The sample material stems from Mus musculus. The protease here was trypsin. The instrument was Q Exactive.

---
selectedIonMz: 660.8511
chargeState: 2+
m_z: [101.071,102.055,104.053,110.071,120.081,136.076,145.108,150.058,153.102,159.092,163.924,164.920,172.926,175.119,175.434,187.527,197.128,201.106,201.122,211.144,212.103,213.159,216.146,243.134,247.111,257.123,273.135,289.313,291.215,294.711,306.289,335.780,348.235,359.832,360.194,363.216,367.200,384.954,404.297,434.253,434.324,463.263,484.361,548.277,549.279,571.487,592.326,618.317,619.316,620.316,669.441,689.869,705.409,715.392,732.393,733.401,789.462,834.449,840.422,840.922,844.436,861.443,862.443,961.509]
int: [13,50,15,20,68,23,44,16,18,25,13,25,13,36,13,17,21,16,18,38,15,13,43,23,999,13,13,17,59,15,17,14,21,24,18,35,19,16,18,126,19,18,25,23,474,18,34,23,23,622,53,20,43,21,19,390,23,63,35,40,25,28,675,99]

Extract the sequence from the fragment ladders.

The precursor ion (m/z 660.8511, charge 2+) has a neutral mass of 1319.688 Da.

y ions, from the C-terminus, starting at water plus a proton (19.018):
y1 150.058: +131.040 = M
y2 247.111: +97.053 = P
y3 360.194: +113.083 = L/I
From the last y ion to the whole peptide (MH+): 960.50 = a stretch that the mass alone does not identify

From the N-terminus, the b series, with one proton (1.007) as its origin:
b1 216.146: +215.139 = A with the terminal +144.10
b2 363.216: +147.070 = F
b3 434.253: +71.037 = A
b4 549.279: +115.026 = D
b5 620.316: +71.037 = A
b6 733.401: +113.085 = L/I
b7 862.443: +129.042 = E
b8 961.509: +99.066 = V
Last b ion to MH+ minus water: 341.18 = a stretch that the mass alone does not identify

(+144.10)-AFADALEVIPM matches; calculated mass 1319.692 Da. The mass differences alone cannot distinguish L from I.

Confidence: near certain, 99%
Peak assignments: y_1+ 150.058 | y_2+ 247.111 | y_3+ 360.194 | b_1+ 216.146 | b_2+ 363.216 | b_3+ 434.253 | b_4+ 549.279 | b_5+ 620.316 | b_6+ 733.401 | b_7+ 862.443 | b_8+ 961.509 | b_6-H2O+ 715.392 | b_7-H2O+ 844.436 | a_6+ 705.409 | a_7+ 834.449 | int(IP) 211.144 | int(VI) 213.159 | int(LE) 243.134 | E immonium 102.055 | M immonium 104.053 | F immonium 120.081 | intact tag 145.108